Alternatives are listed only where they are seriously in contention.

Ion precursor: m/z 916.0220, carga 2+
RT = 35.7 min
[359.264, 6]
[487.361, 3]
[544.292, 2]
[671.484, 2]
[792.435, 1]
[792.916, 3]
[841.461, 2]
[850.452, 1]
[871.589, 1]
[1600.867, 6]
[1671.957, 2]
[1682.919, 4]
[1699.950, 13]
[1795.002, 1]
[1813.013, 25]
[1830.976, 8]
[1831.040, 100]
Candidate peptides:
1. QAKCLETGETVAIKKVL, probability 90%
Mods: none; Monoisotopic mass: 1830.0285 Da; Share of listed intensity explained: 79%; Bond coverage: 7 of 16; Precursor neutral mass: 1830.029 Da; Residues the ladder does not order: Q1-L5, E6-E9, T10-V11, A12-I13
Ions assigned:
359.264 → y3
487.361 → y4
671.484 → y6
871.589 → y8
544.292 → b5
1600.867 → b15
1699.950 → b16
792.435 → b15-NH3++
1682.919 → b16-NH3
841.461 → b16-H2O++
1671.957 → a16
1831.040 → precursor

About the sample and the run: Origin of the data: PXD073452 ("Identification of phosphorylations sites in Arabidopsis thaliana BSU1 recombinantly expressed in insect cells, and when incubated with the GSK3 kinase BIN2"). The sample was obtained from Arabidopsis thaliana. The digesting enzyme was chymotrypsin.